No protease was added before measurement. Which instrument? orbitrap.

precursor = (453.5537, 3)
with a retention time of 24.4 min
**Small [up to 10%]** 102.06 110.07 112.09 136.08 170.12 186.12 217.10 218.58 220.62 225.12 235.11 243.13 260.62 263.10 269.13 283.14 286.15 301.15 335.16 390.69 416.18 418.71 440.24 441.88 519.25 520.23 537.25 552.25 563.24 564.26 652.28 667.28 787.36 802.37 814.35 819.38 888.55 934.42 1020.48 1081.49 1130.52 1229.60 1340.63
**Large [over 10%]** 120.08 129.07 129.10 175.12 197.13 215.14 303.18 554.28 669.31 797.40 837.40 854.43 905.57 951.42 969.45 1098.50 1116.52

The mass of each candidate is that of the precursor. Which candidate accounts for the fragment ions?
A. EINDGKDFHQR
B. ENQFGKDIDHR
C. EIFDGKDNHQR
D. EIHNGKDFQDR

C fits best. Matched ions (b and y): 7 for A, 3 for B, 13 for C and 5 for D.

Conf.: 0.99
Marked peaks: 175.12 -> y1 +R | 303.18 -> y2 +Q | 440.24 -> y3 +H | 220.62 -> y3²⁺ | 554.28 -> y4 +N | 669.31 -> y5 +D | 335.16 -> y5²⁺ | 797.40 -> y6 +K | 854.43 -> y7 +G | 969.45 -> y8 +D | 1116.52 -> y9 +F | 1229.60 -> y10 +I | 243.13 -> b2 +EI | 286.15 -> y2-NH3 | 537.25 -> y4-NH3 | 269.13 -> y4-NH3²⁺ | 652.28 -> y5-NH3 | 390.69 -> y6-NH3²⁺ | 837.40 -> y7-NH3 | 418.71 -> y7-H2O²⁺ | 225.12 -> b2-H2O | 787.36 -> b7-H2O | 520.23 -> b9-NH3²⁺ | 102.06 -> a1 | 215.14 -> a2 | 186.12 -> internal GK | 235.11 -> internal FD-CO | 263.10 -> internal FD | 301.15 -> internal DGK | 416.18 -> internal DGKD | 110.07 -> imm. H | 112.09 -> imm. R-NH3 | 120.08 -> imm. F